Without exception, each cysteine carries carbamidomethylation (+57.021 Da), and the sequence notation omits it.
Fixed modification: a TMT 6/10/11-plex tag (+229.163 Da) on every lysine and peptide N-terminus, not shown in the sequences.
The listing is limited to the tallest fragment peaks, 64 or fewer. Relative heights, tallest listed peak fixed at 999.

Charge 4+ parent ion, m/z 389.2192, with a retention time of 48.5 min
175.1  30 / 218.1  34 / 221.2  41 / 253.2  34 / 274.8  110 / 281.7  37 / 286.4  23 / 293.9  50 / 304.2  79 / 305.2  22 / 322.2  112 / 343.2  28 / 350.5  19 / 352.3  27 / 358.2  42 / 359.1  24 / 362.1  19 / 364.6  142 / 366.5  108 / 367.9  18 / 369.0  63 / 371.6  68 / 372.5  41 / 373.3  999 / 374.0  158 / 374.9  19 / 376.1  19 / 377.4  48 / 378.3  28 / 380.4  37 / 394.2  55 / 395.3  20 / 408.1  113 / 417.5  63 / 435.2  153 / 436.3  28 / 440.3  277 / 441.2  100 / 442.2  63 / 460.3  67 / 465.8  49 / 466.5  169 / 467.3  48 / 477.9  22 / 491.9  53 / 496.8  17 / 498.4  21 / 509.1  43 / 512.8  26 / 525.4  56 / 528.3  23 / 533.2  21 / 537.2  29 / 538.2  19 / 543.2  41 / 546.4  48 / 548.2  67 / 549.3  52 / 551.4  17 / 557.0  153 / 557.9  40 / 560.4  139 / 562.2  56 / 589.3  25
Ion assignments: y1 at 175.1 | y2 at 322.2 | b1 at 358.2 | b8^3 at 374.0 | y3 or b6^2 at 435.2 | y7^2 at 440.3 | b8^2 at 560.4 | b3 at 562.2
Proposed sequence: QM(ox)GLHGLHLFR, probability 0.99
Formula: C67[13C]4H113N20[15N]O16S
Precursor mass error: -1.4 ppm
Share of listed intensity explained: 21%
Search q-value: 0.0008
Protein: Protein TASOR 2 (TASOR2, Q5VWN6)
Taxon: Homo sapiens
Residues the ladder does not order: M2-G3, H5-H8

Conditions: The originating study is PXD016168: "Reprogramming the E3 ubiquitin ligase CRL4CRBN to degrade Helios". The sample was prepared from Homo sapiens. Sample conditions: run type: fraction series; strain: Jurkat; material: cells; health: T-cell acute lymphoblastic leukemia cell line; time: 4 hours; tmt channels: vehicle (DMSO) x3, ALV1 1 µM, ALV2 1 µM; fraction: 4. Cleaved with trypsin. Acquisition: CID on Orbitrap Fusion Lumos. Fragments were measured at unit resolution, so match them within 0.5 m/z.